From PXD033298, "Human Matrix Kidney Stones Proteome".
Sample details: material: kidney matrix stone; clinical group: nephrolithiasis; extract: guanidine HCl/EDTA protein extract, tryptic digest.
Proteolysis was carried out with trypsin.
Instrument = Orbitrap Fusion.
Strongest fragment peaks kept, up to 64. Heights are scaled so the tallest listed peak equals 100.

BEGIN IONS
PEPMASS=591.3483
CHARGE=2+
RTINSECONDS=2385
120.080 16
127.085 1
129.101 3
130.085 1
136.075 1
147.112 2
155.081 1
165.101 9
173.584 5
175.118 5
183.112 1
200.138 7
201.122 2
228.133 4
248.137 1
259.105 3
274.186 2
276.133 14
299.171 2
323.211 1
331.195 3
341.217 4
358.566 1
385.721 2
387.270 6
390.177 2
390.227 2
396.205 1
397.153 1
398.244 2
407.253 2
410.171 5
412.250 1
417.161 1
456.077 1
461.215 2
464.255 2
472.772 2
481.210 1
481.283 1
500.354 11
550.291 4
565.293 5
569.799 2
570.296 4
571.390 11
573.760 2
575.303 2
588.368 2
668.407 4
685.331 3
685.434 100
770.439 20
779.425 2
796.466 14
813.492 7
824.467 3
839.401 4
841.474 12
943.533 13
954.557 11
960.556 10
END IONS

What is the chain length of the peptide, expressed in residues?
Length: 11 residues.

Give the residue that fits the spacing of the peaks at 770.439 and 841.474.
The difference is 71.035, which corresponds to alanine (A), residue mass 71.037.

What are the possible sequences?
NLLAPQTLPSK
Assignment confidence: 99%

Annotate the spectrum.
129.101 y1-18; 130.085 y1-17; 147.112 y1; 200.138 a2; 228.133 b2; 323.211 b3-18; 331.195 y3; 341.217 b3; 385.721 y7^2+; 412.250 b4; 770.439 y7; 841.474 y8; 954.557 y9

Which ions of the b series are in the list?
b2, b3 and b4.

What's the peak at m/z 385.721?
That's y7^2+ at m/z 385.721, in other words the last 7 residues (PQTLPSK), charge 2+.

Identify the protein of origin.
Isoform 2 of Osteopontin (SPP1, P10451-5), residues 53 to 63.